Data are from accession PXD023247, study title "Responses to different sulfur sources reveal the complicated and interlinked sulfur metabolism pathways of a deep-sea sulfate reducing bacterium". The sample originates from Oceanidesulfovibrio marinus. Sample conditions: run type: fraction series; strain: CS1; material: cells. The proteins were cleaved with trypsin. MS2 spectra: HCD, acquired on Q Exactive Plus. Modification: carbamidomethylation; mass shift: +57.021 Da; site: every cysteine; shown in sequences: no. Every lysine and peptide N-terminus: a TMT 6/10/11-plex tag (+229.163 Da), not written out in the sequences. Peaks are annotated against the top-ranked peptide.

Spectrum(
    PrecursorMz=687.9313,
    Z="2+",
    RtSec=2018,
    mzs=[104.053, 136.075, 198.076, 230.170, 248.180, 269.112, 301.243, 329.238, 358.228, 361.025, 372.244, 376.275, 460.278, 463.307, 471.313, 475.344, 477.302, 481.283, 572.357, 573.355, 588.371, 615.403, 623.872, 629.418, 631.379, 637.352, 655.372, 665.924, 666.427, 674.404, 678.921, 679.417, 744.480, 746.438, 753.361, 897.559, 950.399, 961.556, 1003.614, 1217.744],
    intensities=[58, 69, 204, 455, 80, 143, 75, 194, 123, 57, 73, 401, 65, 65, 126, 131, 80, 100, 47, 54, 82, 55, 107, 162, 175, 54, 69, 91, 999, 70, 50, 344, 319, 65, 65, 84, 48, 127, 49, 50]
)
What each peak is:
- cleaved tag, 230.170
- y1, 376.275
- prec-NH3²⁺, 679.417
- y4, 629.418
- y2, 475.344
- b3, 471.313
- b2, 372.244
- b5, 746.438
- prec-H2O²⁺, 678.921
- y7, 1003.614
Likeliest peptide: AAVFQPGVK
Confidence in the match: 99%
Not ruled out: n/a
Modifications: only the fixed ones; Calculated mass: 1373.8437 Da; Precursor mass error: +3.2 ppm; Intensity explained: 33%; Precursor neutral mass: 1373.848 Da